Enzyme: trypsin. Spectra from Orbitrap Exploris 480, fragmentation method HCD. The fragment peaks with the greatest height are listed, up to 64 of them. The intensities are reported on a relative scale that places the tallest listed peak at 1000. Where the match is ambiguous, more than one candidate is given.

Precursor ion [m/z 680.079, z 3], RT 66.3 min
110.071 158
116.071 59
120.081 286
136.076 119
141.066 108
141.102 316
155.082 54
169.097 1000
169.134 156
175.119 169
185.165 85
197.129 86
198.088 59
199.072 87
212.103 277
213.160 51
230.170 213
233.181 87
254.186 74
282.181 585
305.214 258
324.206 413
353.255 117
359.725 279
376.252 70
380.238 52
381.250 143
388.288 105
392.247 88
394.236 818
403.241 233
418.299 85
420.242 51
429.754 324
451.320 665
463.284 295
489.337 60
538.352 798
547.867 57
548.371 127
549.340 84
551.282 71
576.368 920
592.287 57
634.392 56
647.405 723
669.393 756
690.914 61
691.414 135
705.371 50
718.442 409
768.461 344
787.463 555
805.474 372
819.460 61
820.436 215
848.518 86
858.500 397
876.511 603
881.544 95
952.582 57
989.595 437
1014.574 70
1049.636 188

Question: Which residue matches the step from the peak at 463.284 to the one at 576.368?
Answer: The peaks are 113.084 apart, matching leucine or isoleucine (L/I) with residue mass 113.084.

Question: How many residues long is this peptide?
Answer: 15 residues.

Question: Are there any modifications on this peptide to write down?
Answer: Yes. To be listed: a TMTpro tag on the N-terminus and a TMTpro tag on K15.

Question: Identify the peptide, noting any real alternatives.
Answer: (tmtpro)-SALAASALPALVMSK(tmtpro) - 99%

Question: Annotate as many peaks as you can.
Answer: 141.102: PA-CO internal | 169.097: PA internal | 185.165: LV-CO internal | 213.160: LV internal | 282.181: ALP internal | 305.214: whole tag | 381.250: PALV internal | 392.247: b1 | 451.320: y1 | 463.284: b2 | 538.352: y2 | 548.371: a3 | 576.368: b3 | 647.405: b4 | 669.393: y3 | 718.442: b5 | 768.461: y4 | 787.463: b6-H2O | 805.474: b6 | 848.518: a7 | 858.500: b7-H2O | 876.511: b7 | 881.544: y5 | 952.582: y6 | 989.595: b8 | 1049.636: y7

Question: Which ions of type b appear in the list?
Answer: b1, b2, b3, b4, b5, b6, b7 and b8.

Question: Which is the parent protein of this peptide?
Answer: Large ribosomal subunit protein uL4 (RPL4, P36578), residues 126 to 140.